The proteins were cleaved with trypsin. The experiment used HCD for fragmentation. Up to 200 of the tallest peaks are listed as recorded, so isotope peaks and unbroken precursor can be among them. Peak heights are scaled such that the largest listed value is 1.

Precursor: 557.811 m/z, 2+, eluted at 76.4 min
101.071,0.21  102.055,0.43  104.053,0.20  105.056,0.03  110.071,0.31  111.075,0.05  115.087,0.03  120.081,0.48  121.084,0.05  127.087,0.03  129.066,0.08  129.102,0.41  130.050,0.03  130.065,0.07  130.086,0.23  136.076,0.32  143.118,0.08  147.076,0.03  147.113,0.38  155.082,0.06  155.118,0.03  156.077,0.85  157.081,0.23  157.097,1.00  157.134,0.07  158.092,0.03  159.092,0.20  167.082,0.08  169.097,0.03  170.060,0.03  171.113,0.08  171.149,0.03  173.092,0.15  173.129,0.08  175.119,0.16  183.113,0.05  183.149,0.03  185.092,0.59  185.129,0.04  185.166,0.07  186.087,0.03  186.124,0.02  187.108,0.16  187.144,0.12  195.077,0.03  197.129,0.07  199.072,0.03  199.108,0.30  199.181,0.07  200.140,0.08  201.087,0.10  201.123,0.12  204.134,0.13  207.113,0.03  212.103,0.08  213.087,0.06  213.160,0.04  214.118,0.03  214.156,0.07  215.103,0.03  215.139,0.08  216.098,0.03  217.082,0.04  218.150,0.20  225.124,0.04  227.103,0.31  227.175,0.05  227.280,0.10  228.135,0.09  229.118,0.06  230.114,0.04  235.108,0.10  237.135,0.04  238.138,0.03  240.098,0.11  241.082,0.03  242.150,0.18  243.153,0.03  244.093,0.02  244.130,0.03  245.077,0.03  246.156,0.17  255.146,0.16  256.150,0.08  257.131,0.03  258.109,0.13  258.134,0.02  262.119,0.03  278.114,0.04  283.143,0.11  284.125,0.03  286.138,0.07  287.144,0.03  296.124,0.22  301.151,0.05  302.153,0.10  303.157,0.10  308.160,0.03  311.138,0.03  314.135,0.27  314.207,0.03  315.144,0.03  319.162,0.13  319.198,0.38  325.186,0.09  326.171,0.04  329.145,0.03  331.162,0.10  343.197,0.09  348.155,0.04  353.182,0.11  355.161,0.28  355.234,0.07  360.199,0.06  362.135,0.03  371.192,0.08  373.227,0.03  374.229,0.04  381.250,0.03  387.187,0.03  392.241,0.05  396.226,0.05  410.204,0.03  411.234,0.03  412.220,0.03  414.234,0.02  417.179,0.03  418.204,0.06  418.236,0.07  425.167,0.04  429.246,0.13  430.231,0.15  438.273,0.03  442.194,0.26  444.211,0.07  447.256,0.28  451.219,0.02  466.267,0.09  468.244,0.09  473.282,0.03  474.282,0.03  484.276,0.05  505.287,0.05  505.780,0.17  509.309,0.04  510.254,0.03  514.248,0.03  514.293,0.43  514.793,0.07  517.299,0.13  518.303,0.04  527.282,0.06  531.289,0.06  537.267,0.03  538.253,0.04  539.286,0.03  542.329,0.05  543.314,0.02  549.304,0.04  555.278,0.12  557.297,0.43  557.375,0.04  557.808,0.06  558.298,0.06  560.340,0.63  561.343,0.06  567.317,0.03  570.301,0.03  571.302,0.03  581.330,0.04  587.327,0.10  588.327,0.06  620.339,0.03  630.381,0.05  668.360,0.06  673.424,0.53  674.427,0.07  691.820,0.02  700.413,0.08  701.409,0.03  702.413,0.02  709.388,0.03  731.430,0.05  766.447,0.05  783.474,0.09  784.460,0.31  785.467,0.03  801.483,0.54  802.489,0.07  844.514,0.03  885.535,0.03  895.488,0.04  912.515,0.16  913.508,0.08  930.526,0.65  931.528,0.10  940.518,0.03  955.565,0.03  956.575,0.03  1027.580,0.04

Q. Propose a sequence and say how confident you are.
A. SPEQILQTAK
Assignment confidence: 99%

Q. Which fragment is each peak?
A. 147.113 = y1; 218.150 = y2; 319.198 = y3; 447.256 = y4; 560.340 = y5; 673.424 = y6; 801.483 = y7; 930.526 = y8; 1027.580 = y9; 514.293 = y9^2+; 185.092 = b2; 314.135 = b3; 442.194 = b4; 555.278 = b5; 668.360 = b6; 129.102 = y1-H2O; 130.086 = y1-NH3; 200.140 = y2-H2O; 201.123 = y2-NH3; 429.246 = y4-H2O; 430.231 = y4-NH3; 542.329 = y5-H2O; 543.314 = y5-NH3; 783.474 = y7-H2O; 784.460 = y7-NH3; 392.241 = y7-H2O^2+; 912.515 = y8-H2O; 505.287 = y9-H2O^2+; 505.780 = y9-NH3^2+; 167.082 = b2-H2O; 296.124 = b3-H2O; 425.167 = b4-NH3; 537.267 = b5-H2O; 538.253 = b5-NH3; 157.097 = a2; 286.138 = a3; 527.282 = a5; 557.808 = precursor^2+; 155.082 = int TA-H2O; 173.092 = int TA; 199.108 = int PE-CO; 199.181 = int IL-CO; 212.103 = int QT-H2O; 214.156 = int QI-CO; 227.103 = int PE; 227.175 = int IL; 230.114 = int QT; 240.098 = int EQ-H2O; 242.150 = int QI; 258.109 = int EQ; 301.151 = int QTA; 325.186 = int LQT-H2O; 343.197 = int LQT; 353.182 = int EQI-H2O; 355.161 = int PEQ; 355.234 = int QIL; 371.192 = int EQI; 414.234 = int LQTA; 468.244 = int PEQI; 484.276 = int EQIL; 581.330 = int PEQIL; 709.388 = int PEQILQ; 101.071 = immonium Q; 102.055 = immonium E; 243.153 = int QI isotope; 287.144 = a3 isotope; 514.793 = y9^2+ isotope; 561.343 = y5 isotope; 674.427 = y6 isotope; 785.467 = y7-NH3 isotope; 802.489 = y7 isotope; 931.528 = y8 isotope